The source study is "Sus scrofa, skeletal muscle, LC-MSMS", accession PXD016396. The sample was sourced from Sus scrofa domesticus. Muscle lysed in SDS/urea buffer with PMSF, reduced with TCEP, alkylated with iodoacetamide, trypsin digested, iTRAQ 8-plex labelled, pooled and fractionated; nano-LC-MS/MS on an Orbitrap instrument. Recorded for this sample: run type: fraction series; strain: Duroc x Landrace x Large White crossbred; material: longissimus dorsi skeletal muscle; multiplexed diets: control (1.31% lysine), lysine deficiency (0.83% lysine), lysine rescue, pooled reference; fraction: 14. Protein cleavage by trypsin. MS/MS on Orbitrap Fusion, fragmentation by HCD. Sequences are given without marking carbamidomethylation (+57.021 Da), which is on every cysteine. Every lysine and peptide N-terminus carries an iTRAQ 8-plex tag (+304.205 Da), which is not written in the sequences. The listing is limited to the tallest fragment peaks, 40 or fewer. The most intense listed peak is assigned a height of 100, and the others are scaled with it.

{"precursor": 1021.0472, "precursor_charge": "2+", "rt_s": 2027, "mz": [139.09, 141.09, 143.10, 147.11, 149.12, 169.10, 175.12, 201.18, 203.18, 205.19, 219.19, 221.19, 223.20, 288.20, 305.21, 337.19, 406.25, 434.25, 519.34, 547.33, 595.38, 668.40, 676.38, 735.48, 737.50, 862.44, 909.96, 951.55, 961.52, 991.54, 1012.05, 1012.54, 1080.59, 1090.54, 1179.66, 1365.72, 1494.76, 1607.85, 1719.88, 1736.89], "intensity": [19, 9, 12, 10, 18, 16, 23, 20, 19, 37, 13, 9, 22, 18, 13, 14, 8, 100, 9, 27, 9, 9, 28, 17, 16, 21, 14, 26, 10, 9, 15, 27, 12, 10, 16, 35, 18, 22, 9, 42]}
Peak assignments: 175.12 is y1, 305.21 is tag ion, 406.25 is a1, 434.25 is b1, 519.34 is a2, 547.33 is b2, 676.38 is b3, 735.48 is y3, 862.44 is b5, 951.55 is y5, 961.52 is b6, 1012.05 is p-H2O++, 1012.54 is p-NH3++, 1080.59 is y6, 1090.54 is b7, 1179.66 is y7, 1365.72 is y9, 1494.76 is y10, 1607.85 is y11
Possible identities: {"ELEGEVESEQKR": "99%"}
Modifications: only the fixed ones; Molecular formula: C72[13C]14H145N23[15N]2O31; Calculated mass: 2040.0949 Da; Error: -7.4 ppm; Intensity explained: 56%; Cleavages seen: 8 of 11; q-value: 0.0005; Precursor neutral mass: 2040.080 Da; Order not fixed by the main ion series: G4-E5, S8-E9, Q10-K11